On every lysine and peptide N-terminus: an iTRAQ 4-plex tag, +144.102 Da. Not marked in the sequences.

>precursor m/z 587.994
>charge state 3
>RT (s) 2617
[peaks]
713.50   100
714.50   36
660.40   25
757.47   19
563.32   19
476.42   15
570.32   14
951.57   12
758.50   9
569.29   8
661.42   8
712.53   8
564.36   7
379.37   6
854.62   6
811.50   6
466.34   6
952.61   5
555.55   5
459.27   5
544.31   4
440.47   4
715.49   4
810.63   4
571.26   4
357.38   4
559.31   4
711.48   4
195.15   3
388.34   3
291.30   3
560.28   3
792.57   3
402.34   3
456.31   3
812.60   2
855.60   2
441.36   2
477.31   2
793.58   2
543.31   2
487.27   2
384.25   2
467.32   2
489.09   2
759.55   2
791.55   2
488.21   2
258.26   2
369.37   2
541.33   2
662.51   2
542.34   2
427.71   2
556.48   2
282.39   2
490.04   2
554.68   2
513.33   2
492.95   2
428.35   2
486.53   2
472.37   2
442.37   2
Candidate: LGGKS(ph)PPPPPPPPR [99%]
Modified residues: phosphorylation on S5
Calculated monoisotopic mass: 1760.9582 Da
Backbone bonds with an ion: 7 of 13
From protein: Sickle tail protein homolog (KIAA1217, Q5T5P2)
Protein's organism: Homo sapiens
Neutral mass: 1760.960 Da
Assignments: 258.26 [b(1)], 357.38 [b(5)-H3PO4++], 379.37 [y(7)++], 466.34 [y(4)], 467.32 [y(4) isotope], 476.42 [y(9)++], 563.32 [y(5)], 564.36 [y(5) isotope], 660.40 [y(6)], 661.42 [y(6) isotope], 713.50 [b(5)-H3PO4], 714.50 [b(5)-H3PO4 isotope], 757.47 [y(7)], 758.50 [y(7) isotope], 810.63 [b(6)-H3PO4], 811.50 [b(5)], 812.60 [b(5) isotope], 854.62 [y(8)], 855.60 [y(8) isotope], 951.57 [y(9)], 952.61 [y(9) isotope]

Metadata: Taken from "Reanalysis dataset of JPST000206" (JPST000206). This sample is of Homo sapiens origin. Conditions of this sample: strain: HCT116; material: cells; extract: IMAC phosphopeptide enrichment; itraq mix: metastatic clone (116, 117) and non-metastatic parent clone (114, 115). Protease used: trypsin. Data were collected on LTQ Orbitrap Velos. Fragment masses are of low resolution, good to about 0.5 m/z.